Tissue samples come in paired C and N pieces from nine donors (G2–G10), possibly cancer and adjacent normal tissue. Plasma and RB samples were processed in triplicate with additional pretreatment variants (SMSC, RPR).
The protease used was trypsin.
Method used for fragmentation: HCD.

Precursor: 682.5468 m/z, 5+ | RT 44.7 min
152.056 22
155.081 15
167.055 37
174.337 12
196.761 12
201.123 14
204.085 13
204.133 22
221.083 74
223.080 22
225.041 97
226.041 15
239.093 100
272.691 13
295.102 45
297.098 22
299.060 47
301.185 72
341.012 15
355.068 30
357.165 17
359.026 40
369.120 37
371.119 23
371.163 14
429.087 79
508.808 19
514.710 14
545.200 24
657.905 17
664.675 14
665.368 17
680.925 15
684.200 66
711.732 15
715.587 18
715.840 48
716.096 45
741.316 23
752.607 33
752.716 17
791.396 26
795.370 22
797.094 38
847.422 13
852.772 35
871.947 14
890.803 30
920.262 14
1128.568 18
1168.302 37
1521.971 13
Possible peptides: {"TPADC[+57.0215]PVIAIDSFRHMYVFGDFKDVLIPGK": 0.60}
Neutral mass: 3407.698 Da
Peak annotations:
y2	204.133
y3	301.185
y9(2+)	508.808
b5	545.200
b7	741.316
y19(3+)	752.716
y19(2+)	1128.568